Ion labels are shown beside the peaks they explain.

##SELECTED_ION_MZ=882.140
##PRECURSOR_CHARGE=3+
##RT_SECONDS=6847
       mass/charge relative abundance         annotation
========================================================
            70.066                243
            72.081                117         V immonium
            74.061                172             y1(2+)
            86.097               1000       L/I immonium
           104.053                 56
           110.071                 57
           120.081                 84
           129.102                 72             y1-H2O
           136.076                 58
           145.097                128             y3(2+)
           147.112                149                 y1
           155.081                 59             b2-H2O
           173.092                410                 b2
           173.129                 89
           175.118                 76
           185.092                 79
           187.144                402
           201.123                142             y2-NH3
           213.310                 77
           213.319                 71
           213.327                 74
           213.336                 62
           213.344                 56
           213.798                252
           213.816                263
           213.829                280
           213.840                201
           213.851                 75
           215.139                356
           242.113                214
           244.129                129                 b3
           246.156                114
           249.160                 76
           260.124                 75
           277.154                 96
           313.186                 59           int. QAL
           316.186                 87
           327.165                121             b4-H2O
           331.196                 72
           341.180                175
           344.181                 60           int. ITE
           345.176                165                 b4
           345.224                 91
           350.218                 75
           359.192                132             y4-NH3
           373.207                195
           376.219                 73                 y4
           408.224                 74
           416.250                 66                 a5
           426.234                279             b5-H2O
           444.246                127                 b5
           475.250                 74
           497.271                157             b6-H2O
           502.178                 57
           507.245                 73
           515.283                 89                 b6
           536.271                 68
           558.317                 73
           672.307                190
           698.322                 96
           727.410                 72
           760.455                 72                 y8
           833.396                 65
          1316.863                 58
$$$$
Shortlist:
1. TAATVAITEVRSEDQQALATLVSAAK (fairly high, 90%)
Modified residues: none | Elemental formula: C112H194N32O41 | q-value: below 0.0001 | Taxon: Cryptococcus neoformans

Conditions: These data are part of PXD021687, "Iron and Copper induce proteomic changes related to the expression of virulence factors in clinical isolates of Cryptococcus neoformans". Sample source (organism): Cryptococcus neoformans VNI. The sample: strain: clinical isolate 2807 (VNI); material: cytoplasmic protein extract of yeast cells; medium: minimal medium. Digestion enzyme: trypsin. Measurements were performed with Q Exactive HF as the instrument.